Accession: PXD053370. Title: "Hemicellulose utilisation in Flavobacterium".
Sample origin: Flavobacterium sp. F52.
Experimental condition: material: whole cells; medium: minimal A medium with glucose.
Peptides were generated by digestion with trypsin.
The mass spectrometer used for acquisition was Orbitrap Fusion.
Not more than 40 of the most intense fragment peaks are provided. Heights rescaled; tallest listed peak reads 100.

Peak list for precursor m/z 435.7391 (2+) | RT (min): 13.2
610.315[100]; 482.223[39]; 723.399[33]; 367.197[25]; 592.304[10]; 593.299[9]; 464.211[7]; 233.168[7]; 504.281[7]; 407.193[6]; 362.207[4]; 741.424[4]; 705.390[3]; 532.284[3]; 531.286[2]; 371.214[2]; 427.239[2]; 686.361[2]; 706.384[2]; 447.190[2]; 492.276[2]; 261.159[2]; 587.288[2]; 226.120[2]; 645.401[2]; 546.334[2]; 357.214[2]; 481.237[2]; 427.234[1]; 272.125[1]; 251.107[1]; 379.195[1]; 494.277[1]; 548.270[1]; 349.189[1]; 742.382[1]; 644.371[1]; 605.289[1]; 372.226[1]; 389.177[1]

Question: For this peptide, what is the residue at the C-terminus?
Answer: Lysine, i.e. K.

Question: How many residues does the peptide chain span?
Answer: 7 residues.

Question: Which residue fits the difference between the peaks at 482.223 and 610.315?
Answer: Peak-to-peak difference 128.092; matches lysine (K), residue mass 128.095.

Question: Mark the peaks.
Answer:
367.197	y3 +YGK
482.223	y4 +D
610.315	y5 +K
723.399	y6 +I
362.207	y6^2
261.159	b2 +FI
504.281	b4 +KD
349.189	y3-H2O
464.211	y4-H2O
592.304	y5-H2O
705.390	y6-H2O
372.226	b3-NH3
357.214	internal IKD
407.193	internal KDY

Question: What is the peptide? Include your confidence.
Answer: FIKDYGK, 99%

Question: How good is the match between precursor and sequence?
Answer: m/z calculated: 435.7396. Resulting error: -1.2 ppm.